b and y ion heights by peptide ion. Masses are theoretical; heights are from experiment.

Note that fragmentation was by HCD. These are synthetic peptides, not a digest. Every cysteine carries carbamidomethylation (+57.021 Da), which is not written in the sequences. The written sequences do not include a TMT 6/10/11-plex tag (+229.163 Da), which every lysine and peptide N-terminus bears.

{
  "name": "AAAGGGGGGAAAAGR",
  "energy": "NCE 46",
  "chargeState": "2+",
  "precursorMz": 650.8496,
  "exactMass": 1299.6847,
  "masses": [175.119, 232.140, 287.159, 301.207, 303.178, 372.244, 374.215, 443.282, 445.252, 500.303, 516.289, 557.324, 573.310, 614.346, 630.332, 671.367, 687.353, 728.389, 744.375, 785.410, 801.396, 856.447, 858.418, 927.485, 929.455, 998.522, 1000.492],
  "heights": [72, 15, 3, 100, 14, 66, 15, 29, 13, 18, 5, 13, 8, 11, 7, 13, 6, 13, 9, 70, 9, 34, 21, 15, 21, 4, 17],
  "ann": ["y1", "y2", "y7 2+", "b1", "y3", "b2", "y4", "b3", "y5", "b4", "y6", "b5", "y7", "b6", "y8", "b7", "y9", "b8", "y10", "b9", "y11", "b10", "y12", "b11", "y13", "b12", "y14"]
}

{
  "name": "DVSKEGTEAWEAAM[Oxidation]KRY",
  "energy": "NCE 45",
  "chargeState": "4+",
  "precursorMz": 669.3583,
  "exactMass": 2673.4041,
  "masses": [182.081, 338.182, 345.197, 348.224, 444.266, 444.781, 509.303, 531.298, 537.813, 588.337, 652.859, 688.377, 695.440, 781.417, 845.938, 881.457],
  "heights": [6, 11, 100, 20, 35, 14, 19, 17, 14, 19, 72, 48, 3, 13, 11, 5],
  "ann": ["y1", "y2", "b1", "y3 2+", "b2", "b4 2+", "b5 2+", "b3", "b6 2+", "b7 2+", "b8 2+", "b9 2+", "y3", "b10 2+", "b11 2+", "b12 2+"]
}

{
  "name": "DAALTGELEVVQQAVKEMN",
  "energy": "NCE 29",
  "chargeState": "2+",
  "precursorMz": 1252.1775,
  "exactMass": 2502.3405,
  "masses": [345.197, 416.234, 487.271, 600.355, 701.403, 750.402, 758.425, 849.470, 887.467, 920.507, 1000.551, 1048.566, 1056.109, 1120.631, 1129.594, 1176.624, 1186.151, 1228.662, 1275.693, 1327.731, 1374.761, 1455.789, 1503.804, 1583.848, 1616.888, 1753.953, 1802.952, 1904.000],
  "heights": [37, 19, 40, 62, 57, 44, 17, 23, 43, 21, 38, 20, 71, 100, 56, 36, 98, 50, 42, 35, 27, 12, 20, 6, 7, 9, 15, 14],
  "ann": ["b1", "b2", "b3", "b4", "b5", "y4", "b6", "y5", "b7", "y6", "b8", "y7", "b16 2+", "b17 2+", "b9", "y8", "b18 2+", "b10", "y9", "b11", "y10", "b12", "y11", "b13", "y12", "b15", "y14", "y15"]
}

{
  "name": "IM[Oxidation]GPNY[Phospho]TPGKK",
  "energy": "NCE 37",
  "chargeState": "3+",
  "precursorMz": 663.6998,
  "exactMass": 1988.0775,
  "masses": [343.254, 367.270, 376.276, 444.308, 490.290, 494.831, 547.311, 721.894, 750.405, 758.407, 790.555, 807.412, 823.922, 887.608, 988.656, 1102.484],
  "heights": [67, 12, 32, 100, 16, 14, 11, 27, 33, 8, 7, 5, 9, 45, 5, 4],
  "ann": ["b1", "y2 2+", "y1", "y4 2+", "b2", "y5 2+", "b3", "y8 2+", "y9 2+", "b5", "y3", "b10 2+", "y10 2+", "y4", "y5", "b7"]
}

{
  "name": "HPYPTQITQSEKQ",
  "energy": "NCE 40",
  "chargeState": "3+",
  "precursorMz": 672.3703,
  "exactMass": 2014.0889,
  "masses": [147.076, 232.645, 314.176, 362.703, 367.229, 413.226, 464.282, 477.256, 504.334, 627.345, 633.377, 720.409, 825.446, 848.468, 949.515, 953.504, 1062.599, 1066.588],
  "heights": [4, 1, 15, 2, 100, 7, 12, 8, 29, 83, 13, 36, 8, 10, 18, 9, 4, 1],
  "ann": ["y1", "b2 2+", "b3 2+", "b4 2+", "b1", "b5 2+", "b2", "b6 2+", "y2", "b3", "y3", "y4", "b5", "y5", "y6", "b6", "y7", "b7"]
}